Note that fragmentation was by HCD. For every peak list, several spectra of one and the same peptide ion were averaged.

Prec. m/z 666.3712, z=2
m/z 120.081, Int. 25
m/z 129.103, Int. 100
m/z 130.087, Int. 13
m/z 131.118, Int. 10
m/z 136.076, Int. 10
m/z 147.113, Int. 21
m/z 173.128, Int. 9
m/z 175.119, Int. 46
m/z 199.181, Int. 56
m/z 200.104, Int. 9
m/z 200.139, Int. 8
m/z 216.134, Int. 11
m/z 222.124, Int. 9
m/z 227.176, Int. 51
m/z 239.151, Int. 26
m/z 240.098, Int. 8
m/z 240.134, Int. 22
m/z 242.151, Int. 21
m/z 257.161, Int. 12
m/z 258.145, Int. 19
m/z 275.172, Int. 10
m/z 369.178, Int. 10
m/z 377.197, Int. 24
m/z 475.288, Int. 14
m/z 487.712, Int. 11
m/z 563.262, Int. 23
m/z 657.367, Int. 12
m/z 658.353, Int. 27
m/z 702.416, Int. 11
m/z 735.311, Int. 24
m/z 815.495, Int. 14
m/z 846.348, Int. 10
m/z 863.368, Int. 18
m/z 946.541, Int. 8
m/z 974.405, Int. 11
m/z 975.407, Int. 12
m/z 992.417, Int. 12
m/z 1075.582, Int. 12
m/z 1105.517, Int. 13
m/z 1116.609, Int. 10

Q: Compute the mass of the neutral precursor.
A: The expression (m/z − 1.00728) × 2 evaluates to 1330.728 Da.

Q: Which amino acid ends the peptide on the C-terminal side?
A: Lysine, symbol K.

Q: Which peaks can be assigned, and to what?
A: {"147.113": "y1", "275.172": "y2", "475.288": "y4", "702.416": "y6", "815.495": "y7", "946.541": "y8", "1075.582": "y9", "257.161": "b2", "129.103": "y1-18", "130.087": "y1-17", "258.145": "y2-17", "239.151": "b2-18", "240.134": "b2-17", "369.178": "b3-17", "657.367": "precursor-18(2+)"}

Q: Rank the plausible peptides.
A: QKEMLNLSLQK
Conf.: 0.99

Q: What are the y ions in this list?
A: y1, y2, y4, y6, y7, y8 and y9.

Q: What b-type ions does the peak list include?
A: b2.

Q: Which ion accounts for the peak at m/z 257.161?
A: m/z 257.161 = b2; the first 2 residues (QK), charge 1+.